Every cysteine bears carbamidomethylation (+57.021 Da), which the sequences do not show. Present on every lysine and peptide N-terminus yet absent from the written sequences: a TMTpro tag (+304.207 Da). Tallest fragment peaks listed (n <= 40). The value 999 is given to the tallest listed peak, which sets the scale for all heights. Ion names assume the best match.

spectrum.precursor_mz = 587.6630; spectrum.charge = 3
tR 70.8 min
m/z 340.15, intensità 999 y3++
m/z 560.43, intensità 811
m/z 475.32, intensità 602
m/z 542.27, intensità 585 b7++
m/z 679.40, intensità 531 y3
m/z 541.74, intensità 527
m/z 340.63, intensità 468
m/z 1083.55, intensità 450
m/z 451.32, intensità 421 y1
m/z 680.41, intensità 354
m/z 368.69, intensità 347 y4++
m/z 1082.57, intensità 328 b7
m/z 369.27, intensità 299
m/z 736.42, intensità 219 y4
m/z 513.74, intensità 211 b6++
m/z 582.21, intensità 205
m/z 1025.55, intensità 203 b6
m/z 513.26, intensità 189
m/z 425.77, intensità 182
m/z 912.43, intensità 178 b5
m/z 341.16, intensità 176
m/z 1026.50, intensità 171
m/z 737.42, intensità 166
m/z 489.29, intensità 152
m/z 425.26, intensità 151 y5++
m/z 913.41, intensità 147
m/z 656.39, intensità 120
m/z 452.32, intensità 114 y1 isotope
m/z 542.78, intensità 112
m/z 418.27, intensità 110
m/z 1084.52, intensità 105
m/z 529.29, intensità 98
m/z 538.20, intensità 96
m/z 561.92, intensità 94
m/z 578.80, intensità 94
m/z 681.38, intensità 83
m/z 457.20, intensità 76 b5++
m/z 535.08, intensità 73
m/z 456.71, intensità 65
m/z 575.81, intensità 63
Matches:
1) VYESELGPMK, firm
Mods: only the fixed ones
Molecular formula: C67[13C]14H131N13[15N]4O23S
Calculated monoisotopic mass: 1759.9676 Da
Matched intensity: 42%
Bond coverage: 4 of 9
Protein: N-acetylneuraminate synthase (KY5_4998, A0A291QES1)
Location: 285-294
Organism: Streptomyces formicae
Precursor neutral mass: 1759.967 Da
Residues whose order the peaks leave open: V1-E5, P8-M9

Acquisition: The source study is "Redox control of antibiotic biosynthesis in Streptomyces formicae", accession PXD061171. This one is from Streptomyces formicae. Sample conditions: material: whole-cell biomass; medium: SFM agar; time: 5 days growth. Proteins were digested with trypsin. Acquired on Orbitrap Eclipse with CID. Fragment m/z values are accurate only to about 0.5.